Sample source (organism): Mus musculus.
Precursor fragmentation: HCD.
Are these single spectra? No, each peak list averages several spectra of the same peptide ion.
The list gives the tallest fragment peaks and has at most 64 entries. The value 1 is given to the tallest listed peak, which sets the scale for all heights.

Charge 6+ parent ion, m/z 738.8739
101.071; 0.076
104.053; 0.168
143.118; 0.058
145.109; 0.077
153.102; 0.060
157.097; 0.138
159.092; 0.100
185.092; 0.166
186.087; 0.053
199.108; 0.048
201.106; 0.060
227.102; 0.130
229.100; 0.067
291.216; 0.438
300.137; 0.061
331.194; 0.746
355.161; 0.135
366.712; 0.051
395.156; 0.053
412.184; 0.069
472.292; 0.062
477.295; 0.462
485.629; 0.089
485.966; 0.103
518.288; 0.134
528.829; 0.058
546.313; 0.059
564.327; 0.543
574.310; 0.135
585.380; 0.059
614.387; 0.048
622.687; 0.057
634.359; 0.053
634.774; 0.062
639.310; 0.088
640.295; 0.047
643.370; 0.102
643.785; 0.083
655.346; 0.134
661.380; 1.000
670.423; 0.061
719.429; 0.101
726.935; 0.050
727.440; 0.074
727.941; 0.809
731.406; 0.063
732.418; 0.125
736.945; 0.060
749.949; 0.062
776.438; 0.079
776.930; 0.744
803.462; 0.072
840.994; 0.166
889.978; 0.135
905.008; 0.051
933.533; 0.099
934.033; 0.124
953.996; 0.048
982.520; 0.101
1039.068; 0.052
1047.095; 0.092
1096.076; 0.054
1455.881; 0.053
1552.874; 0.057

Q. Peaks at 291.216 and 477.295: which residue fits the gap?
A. Difference 186.079, in line with tryptophan (W) (residue mass 186.079).

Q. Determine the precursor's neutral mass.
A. Taking the proton mass 1.00728 off the m/z and then multiplying by 6 gives 4427.200 Da.

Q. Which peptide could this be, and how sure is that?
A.
1. [iTRAQ4plex]-FGRK[iTRAQ4plex]PS[Phospho]LIGLDPEQGLNPMAYTQHC[Carbamidomethyl]ITTMAAPSWK[iTRAQ4plex], 99%

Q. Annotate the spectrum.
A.
  661.38 y4
  727.94 b11-H3PO4^2+
  331.19 y4^2+
  776.93 b11^2+
  564.33 y3
  477.30 y2
  291.22 y1
  104.05 immonium M
  840.99 b13-H3PO4^2+
  185.09 int(PS)
  157.10 int(PS-CO)
  355.16 int(PEQ)
  889.98 b13^2+
  655.35 b15^3+
  227.10 int(PE)
  732.42 y5
  934.03 b15-H3PO4^2+ isotope
  643.37 y4-H2O
  982.52 b15^2+
  159.09 immonium W
  933.53 b15-H3PO4^2+
  1047.10 b17-H3PO4^2+
  639.31 int(PEQGLN)
  145.11 cleaved tag
  101.07 immonium Q
  803.46 y6
  412.18 int(PEQG)
  229.10 int(PM)
  472.29 b6-H3PO4^2+
  300.14 int(PMA)
  670.42 b10-H3PO4^2+
  201.11 int(PM-CO)
  546.31 y3-H2O
  585.38 b8-H3PO4^2+
  528.83 b7-H3PO4^2+
  1096.08 b17^2+
  634.36 b8^2+
  186.09 int(QG)
  1039.07 b16^2+
  366.71 y5^2+
  905.01 b14-H3PO4^2+
  199.11 int(PE-CO)
  954.00 b14^2+

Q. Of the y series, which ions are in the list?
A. y1, y2, y3, y4, y5 and y6.

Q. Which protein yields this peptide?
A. Phosphatidylinositol 3,4,5-trisphosphate-dependent Rac exchanger 1 protein (Prex1, Q69ZK0), residues 986 to 1020.